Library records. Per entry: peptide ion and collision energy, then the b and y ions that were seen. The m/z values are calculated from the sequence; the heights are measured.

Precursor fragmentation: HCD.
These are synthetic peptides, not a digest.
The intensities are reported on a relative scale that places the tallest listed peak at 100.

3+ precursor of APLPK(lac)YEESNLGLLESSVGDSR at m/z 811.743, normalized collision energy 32
'169.097' '23' [b2]
'175.119' '100' [y1]
'262.151' '44' [y2]
'267.138' '2' [y5^2]
'282.181' '16' [b3]
'379.234' '2' [b4]
'434.199' '16' [y4]
'533.268' '13' [y5]
'579.350' '4' [b5]
'601.290' '2' [b10^2]
'620.300' '27' [y6]
'657.832' '10' [b11^2]
'707.332' '33' [y7]
'717.365' '3' [y14^2]
'742.413' '13' [b6]
'742.885' '11' [b13^2]
'836.374' '49' [y8]
'871.456' '2' [b7]
'949.458' '22' [y9]
'1000.515' '1' [b18^2]
'1062.543' '13' [y10]
'1086.539' '1' [b20^2]
'1119.564' '26' [y11]
'1232.648' '1' [y12]
'1371.679' '18' [b12]
'1484.763' '5' [b13]
'1726.890' '3' [b15]

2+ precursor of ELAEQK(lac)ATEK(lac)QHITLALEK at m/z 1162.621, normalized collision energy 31
'147.113' '13' [y1]
'243.134' '24' [b2]
'276.155' '55' [y2]
'314.171' '7' [b3]
'389.239' '25' [y3]
'443.214' '28' [b4]
'460.277' '100' [y4]
'571.272' '28' [b5]
'573.361' '25' [y5]
'674.408' '52' [y6]
'771.388' '40' [b6]
'777.430' '9' [y13^2]
'787.492' '13' [y7]
'842.425' '9' [b7]
'876.444' '7' [b14^2]
'877.488' '19' [y14^2]
'924.551' '29' [y8]
'941.518' '16' [y15^2]
'943.473' '1' [b8]
'968.505' '3' [b16^2]
'1006.039' '7' [y16^2]
'1041.557' '22' [y17^2]
'1052.610' '16' [y9]
'1072.516' '2' [b9]
'1098.099' '14' [y18^2]
'1252.726' '23' [y10]
'1272.632' '2' [b10]
'1381.769' '24' [y11]
'1400.690' '4' [b11]
'1482.816' '34' [y12]
'1537.749' '18' [b12]
'1553.853' '43' [y13]
'1753.969' '26' [y14]
'1864.965' '5' [b15]
'1936.002' '1' [b16]

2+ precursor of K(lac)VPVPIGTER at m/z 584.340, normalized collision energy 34
'175.119' '22' [y1]
'300.192' '12' [b2]
'336.687' '18' [y6^2]
'462.231' '6' [y4]
'575.315' '2' [y5]
'672.367' '40' [y6]
'763.471' '7' [b7]
'771.436' '3' [y7]
'868.489' '100' [y8]
'967.557' '2' [y9]

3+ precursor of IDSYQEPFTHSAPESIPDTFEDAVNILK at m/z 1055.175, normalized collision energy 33
'147.113' '16' [y1]
'187.144' '8' [y3^2]
'229.118' '37' [b2]
'244.166' '2' [y4^2]
'260.197' '20' [y2]
'316.150' '24' [b3]
'373.281' '6' [y3]
'479.214' '5' [b4]
'487.324' '37' [y4]
'586.392' '13' [y5]
'607.272' '7' [b5]
'653.291' '2' [b11^2]
'657.429' '25' [y6]
'681.351' '17' [y12^2]
'688.810' '2' [b12^2]
'736.315' '10' [b6]
'772.456' '22' [y7]
'845.373' '2' [b15^2]
'901.499' '24' [y8]
'1048.567' '15' [y9]
'1149.615' '24' [y10]
'1218.543' '8' [b10]
'1264.642' '13' [y11]
'1289.566' '4' [b23^2]
'1305.575' '9' [b11]
'1361.695' '100' [y12]
'1376.612' '32' [b12]
'1474.779' '4' [y13]
'1561.811' '5' [y14]
'1602.707' '2' [b14]
'1689.739' '4' [b15]
'1787.906' '5' [y16]
'1802.823' '5' [b16]

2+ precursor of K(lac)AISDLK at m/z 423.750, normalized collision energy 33
'147.113' '92' [y1]
'260.197' '100' [y2]
'272.160' '60' [b2]
'294.155' '1' [b5^2]
'375.224' '13' [y3]
'385.245' '40' [b3]
'462.256' '41' [y4]
'472.277' '9' [b4]
'575.340' '56' [y5]
'587.304' '10' [b5]
'646.377' '67' [y6]

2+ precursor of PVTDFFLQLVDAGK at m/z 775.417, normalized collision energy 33
'147.113' '35' [y1]
'197.128' '100' [b2]
'204.134' '36' [y2]
'275.171' '37' [y3]
'298.176' '33' [b3]
'390.198' '49' [y4]
'413.203' '38' [b4]
'602.351' '20' [y6]
'707.340' '30' [b6]
'730.409' '20' [y7]
'820.424' '30' [b7]
'843.493' '29' [y8]
'990.562' '35' [y9]
'1353.705' '49' [y12]

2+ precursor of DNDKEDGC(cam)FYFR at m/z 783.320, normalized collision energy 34
'175.119' '36' [y1]
'230.077' '19' [b2]
'322.187' '13' [y2]
'345.104' '7' [b3]
'485.251' '10' [y3]
'602.242' '12' [b5]
'611.271' '15' [y9^2]
'632.319' '12' [y4]
'668.785' '11' [y10^2]
'717.269' '5' [b6]
'725.806' '6' [y11^2]
'792.350' '10' [y5]
'849.371' '71' [y6]
'964.398' '79' [y7]
'1093.441' '100' [y8]
'1221.536' '16' [y9]
'1336.563' '12' [y10]

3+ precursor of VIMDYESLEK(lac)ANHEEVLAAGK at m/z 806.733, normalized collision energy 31
'138.089' '1' [y3^2]
'147.113' '43' [y1]
'204.134' '55' [y2]
'213.160' '100' [b2]
'230.150' '3' [y5^2]
'275.171' '65' [y3]
'346.208' '48' [y4]
'459.227' '14' [b4]
'459.293' '22' [y5]
'558.361' '5' [y6]
'622.291' '3' [b5]
'669.854' '7' [y12^2]
'676.326' '5' [b11^2]
'687.404' '8' [y7]
'734.376' '20' [y13^2]
'790.918' '10' [y14^2]
'834.434' '25' [y15^2]
'898.955' '20' [y16^2]
'953.505' '2' [y9]
'980.487' '31' [y17^2]
'1038.000' '20' [y18^2]
'1067.548' '7' [y10]
'1072.514' '8' [b18^2]
'1103.520' '40' [y19^2]
'1138.585' '6' [y11]
'1338.701' '7' [y12]
'1467.744' '8' [y13]
'1667.860' '2' [y15]
'1796.902' '1' [y16]

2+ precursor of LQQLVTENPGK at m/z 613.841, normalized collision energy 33
'147.113' '30' [y1]
'204.134' '14' [y2]
'242.150' '93' [b2]
'301.187' '94' [y3]
'370.208' '41' [b3]
'415.230' '28' [y4]
'483.293' '6' [b4]
'544.273' '17' [y5]
'557.299' '6' [y10^2]
'645.320' '77' [y6]
'744.389' '100' [y7]
'857.473' '51' [y8]
'985.531' '75' [y9]